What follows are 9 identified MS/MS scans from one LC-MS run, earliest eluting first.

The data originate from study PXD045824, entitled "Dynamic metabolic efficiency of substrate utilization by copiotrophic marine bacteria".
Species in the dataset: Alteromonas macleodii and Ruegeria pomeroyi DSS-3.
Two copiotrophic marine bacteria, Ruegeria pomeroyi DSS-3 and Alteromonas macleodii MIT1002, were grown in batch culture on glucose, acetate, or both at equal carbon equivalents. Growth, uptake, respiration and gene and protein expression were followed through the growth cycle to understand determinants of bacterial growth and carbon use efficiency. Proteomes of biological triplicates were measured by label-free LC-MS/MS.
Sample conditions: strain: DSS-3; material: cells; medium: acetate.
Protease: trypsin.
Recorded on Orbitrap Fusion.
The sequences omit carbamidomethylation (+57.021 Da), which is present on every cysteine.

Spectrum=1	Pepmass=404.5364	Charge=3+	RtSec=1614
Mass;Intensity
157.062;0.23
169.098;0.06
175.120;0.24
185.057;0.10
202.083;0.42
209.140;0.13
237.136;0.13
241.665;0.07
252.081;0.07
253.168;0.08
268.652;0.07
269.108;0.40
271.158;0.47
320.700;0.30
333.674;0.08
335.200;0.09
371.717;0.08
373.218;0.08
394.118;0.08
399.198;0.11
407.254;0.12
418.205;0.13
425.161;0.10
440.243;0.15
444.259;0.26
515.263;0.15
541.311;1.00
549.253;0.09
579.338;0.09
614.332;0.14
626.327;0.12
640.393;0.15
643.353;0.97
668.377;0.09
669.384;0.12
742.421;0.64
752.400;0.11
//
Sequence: SNMHVGGRPEK
Match confidence: 90%
Fragment annotation:
mz,ion
185.057,b2-NH3
202.083,b2
371.717,y7++
440.243,y8++
626.327,y6-NH3
643.353,y6
742.421,y7

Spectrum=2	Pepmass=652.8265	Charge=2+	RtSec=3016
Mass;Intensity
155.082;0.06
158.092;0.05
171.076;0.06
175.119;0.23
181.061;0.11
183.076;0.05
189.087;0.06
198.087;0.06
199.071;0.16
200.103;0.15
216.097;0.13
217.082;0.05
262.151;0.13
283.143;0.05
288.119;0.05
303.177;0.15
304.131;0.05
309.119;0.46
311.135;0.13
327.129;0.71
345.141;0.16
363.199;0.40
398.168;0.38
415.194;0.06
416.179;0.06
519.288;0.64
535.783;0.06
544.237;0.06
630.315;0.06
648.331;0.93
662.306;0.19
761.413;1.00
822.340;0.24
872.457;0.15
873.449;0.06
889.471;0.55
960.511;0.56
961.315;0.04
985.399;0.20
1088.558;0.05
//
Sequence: ESQAQIEGVTSR
Match confidence: 99%
Fragment annotation:
mz,ion
158.092,y1-NH3
175.119,y1
189.087,a2
198.087,int(SQ-H2O)
199.071,b2-H2O
200.103,int(QA)
216.097,int(SQ)
217.082,b2
262.151,y2
327.129,b3-H2O
345.141,b3
363.199,y3
398.168,b4-H2O
415.194,int(SQAQ)
416.179,b4
519.288,y5
535.783,y10-H2O++
544.237,b5
630.315,y6-H2O
648.331,y6
761.413,y7
889.471,y8
960.511,y9

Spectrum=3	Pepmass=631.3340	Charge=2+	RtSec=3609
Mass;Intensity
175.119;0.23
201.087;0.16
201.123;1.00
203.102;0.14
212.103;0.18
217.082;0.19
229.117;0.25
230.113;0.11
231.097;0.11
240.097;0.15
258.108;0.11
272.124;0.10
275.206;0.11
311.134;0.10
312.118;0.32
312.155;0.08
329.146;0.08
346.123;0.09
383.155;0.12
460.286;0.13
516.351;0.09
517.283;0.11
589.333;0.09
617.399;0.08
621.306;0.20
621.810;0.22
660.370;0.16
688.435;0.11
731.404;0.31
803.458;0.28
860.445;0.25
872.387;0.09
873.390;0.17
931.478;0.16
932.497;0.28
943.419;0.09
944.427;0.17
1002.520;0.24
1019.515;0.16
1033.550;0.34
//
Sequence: DITEDATAAVKK
Match confidence: 99%
Fragment annotation:
mz,ion
201.123,a2
229.117,b2
275.206,y2
312.155,b3-H2O
346.123,int(TED)
516.351,y5
517.283,y10++
617.399,y6
688.435,y7
803.458,y8
932.497,y9
1033.550,y10
Apparently also in the isolation window: QEAAEAAEATLR, 2+, precursor 630.31. Ions: y1 175.119, b2 258.108, b3 329.146, y4 460.286, y5 589.333, y6 660.370, y7 731.404, y8 860.445, y9 931.478, y10 1002.520

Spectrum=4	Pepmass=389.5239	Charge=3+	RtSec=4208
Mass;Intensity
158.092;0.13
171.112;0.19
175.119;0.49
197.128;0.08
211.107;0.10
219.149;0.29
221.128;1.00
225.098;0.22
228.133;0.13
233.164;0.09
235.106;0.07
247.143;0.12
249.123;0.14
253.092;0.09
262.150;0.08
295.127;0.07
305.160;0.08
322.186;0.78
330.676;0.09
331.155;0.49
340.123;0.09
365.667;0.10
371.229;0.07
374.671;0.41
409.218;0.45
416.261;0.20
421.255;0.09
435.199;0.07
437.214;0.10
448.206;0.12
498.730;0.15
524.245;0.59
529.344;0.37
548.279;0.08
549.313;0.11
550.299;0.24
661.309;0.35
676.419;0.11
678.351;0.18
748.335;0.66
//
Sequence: GITFSHDFSR
Match confidence: 99%
Fragment annotation:
mz,ion
158.092,y1-NH3
171.112,b2
175.119,y1
221.128,int(TF-CO)
225.098,int(SH)
235.106,int(FS)
249.123,int(TF)
253.092,int(HD)
262.150,y2
331.155,y5++
340.123,int(SHD)
365.667,y6-H2O++
374.671,y6++
409.218,y3
448.206,y7++
498.730,y8++
524.245,y4
661.309,y5
748.335,y6

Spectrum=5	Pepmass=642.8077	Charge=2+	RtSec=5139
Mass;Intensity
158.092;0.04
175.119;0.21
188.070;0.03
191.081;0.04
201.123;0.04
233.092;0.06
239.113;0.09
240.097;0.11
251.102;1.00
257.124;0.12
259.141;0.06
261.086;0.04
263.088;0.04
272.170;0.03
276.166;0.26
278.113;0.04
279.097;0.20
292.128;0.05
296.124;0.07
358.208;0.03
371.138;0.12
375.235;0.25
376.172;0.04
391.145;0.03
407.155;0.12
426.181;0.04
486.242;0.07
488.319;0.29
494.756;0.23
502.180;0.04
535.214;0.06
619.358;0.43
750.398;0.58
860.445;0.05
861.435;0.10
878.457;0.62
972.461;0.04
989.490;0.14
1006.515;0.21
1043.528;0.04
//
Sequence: DYQQMMLVTR
Match confidence: 99%
Fragment annotation:
mz,ion
158.092,y1-NH3
175.119,y1
201.123,int(VT)
251.102,a2
257.124,int(QQ)
259.141,y2-NH3
261.086,b2-H2O
263.088,int(MM)
276.166,y2
279.097,b2
292.128,int(YQ)
358.208,y3-NH3
375.235,y3
376.172,int(MML)
391.145,int(QMM)
407.155,b3
488.319,y4
494.756,y8-H2O++
535.214,b4
619.358,y5
750.398,y6
860.445,y7-H2O
861.435,y7-NH3
878.457,y7
989.490,y8-NH3
1006.515,y8

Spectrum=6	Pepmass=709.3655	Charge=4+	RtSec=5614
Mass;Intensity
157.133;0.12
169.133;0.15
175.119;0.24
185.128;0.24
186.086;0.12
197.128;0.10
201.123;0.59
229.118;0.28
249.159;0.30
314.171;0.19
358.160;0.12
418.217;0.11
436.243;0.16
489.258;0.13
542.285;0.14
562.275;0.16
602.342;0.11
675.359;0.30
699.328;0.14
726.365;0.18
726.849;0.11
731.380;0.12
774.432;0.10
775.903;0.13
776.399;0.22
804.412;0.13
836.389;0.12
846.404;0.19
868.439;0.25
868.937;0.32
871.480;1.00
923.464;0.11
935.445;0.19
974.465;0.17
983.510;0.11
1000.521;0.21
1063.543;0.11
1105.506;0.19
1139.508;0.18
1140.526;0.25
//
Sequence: RPNEAMHVKPYGAVGQVEPVLCNLR
Match confidence: 99%
Fragment annotation:
mz,ion
169.133,int(PV-CO)
175.119,y1
186.086,int(GQ)
197.128,int(PV)
201.123,int(VE-CO)
229.118,int(VE)
436.243,y7++
562.275,y4
675.359,y5
699.328,b6
726.365,b13++
774.432,y6
775.903,b14++
776.399,b14++ 13C
804.412,b15++
836.389,b7
868.439,b16++
868.937,b16++ 13C
871.480,y7
935.445,b8
983.510,y8-NH3
1000.521,y8
1063.543,b9

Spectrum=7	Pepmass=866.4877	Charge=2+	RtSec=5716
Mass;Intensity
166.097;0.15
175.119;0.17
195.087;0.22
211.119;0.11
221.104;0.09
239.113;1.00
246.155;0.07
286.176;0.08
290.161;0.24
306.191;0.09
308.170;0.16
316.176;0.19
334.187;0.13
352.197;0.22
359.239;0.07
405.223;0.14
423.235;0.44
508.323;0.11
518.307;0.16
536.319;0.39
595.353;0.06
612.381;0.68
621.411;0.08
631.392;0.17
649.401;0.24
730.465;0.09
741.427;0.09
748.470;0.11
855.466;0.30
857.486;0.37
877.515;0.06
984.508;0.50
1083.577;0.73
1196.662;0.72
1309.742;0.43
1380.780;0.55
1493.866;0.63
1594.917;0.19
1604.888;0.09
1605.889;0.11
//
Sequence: HTIALLVENEPGVLAR
Match confidence: 99%
Fragment annotation:
mz,ion
175.119,y1
211.119,a2
221.104,b2-H2O
239.113,b2
246.155,y2
286.176,int(TIA)
334.187,b3-H2O
352.197,b3
359.239,y3
405.223,b4-H2O
423.235,b4
508.323,a5
518.307,b5-H2O
536.319,b5
595.353,y6-NH3
612.381,y6
621.411,a6
631.392,b6-H2O
649.401,b6
730.465,b7-H2O
741.427,y7
748.470,b7
855.466,y8
857.486,precursor-H2O++
877.515,b8
984.508,y9
1083.577,y10
1196.662,y11
1309.742,y12
1380.780,y13
1493.866,y14
1594.917,y15

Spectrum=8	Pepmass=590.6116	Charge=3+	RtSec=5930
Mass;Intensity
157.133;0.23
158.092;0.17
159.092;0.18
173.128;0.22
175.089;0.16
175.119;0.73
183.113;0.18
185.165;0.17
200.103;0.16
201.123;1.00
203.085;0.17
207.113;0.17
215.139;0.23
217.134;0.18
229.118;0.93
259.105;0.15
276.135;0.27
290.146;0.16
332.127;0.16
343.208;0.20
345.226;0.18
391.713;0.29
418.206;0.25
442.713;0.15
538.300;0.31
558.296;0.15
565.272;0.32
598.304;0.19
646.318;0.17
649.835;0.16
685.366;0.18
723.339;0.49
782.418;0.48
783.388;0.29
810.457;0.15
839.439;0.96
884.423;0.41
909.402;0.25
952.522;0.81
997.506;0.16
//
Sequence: AAFQMLAQGEGTFQDR
Match confidence: 90%
Fragment annotation:
mz,ion
158.092,y1-NH3
175.119,y1
290.146,b3
418.206,b4
565.272,y4
723.339,y6
909.402,y8
Apparently also in the isolation window: GGGSLVTSLITHDADVAR, 3+, precursor 590.31. Ions: b4 259.105, y3 345.226, y8 884.423, y9 997.506

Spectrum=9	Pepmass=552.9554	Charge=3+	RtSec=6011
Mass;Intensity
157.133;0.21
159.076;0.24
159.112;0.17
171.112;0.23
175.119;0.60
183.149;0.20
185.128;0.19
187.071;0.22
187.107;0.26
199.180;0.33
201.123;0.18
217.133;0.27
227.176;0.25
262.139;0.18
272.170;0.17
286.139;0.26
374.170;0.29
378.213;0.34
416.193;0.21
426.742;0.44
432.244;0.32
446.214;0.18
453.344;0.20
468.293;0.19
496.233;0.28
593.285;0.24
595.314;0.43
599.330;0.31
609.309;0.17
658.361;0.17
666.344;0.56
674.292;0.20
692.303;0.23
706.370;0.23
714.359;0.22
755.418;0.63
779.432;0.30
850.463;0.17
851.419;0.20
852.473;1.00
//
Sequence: FGGGPFEIPPGGHFIK
Match confidence: 90%
Fragment annotation:
mz,ion
374.170,int(PFE)
378.213,y7++
416.193,b5
426.742,y8++
446.214,int(PPGGH)
496.233,int(PGGHF)
593.285,int(PPGGHF)
609.309,int(PGGHFI)
658.361,y6
674.292,b7-H2O
692.303,b7
755.418,y7
852.473,y8